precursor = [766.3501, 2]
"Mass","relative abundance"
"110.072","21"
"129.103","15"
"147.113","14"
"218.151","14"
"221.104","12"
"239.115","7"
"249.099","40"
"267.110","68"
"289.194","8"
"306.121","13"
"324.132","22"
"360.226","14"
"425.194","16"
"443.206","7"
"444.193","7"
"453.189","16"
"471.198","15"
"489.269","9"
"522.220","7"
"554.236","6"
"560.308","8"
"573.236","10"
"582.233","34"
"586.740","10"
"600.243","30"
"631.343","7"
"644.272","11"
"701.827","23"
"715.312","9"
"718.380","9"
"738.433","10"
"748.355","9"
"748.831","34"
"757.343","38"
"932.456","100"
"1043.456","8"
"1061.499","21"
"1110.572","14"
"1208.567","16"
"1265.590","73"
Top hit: MMGATNDM[Oxidation]VLYGGR (45%); alternatively M[Oxidation]MGATNDMVLYGGR (10%); alternatively MM[Oxidation]GATNDMVLYGGR (5%)
Assigned peaks (first sequence):
p-H2O²⁺	757.343

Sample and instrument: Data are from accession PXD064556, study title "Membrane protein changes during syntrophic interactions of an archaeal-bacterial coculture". The study's record names Nitratidesulfovibrio vulgaris str. Hildenborough and Methanococcus maripaludis S2. Proteins were digested with trypsin. Run on Orbitrap Exploris 480, fragmented with HCD.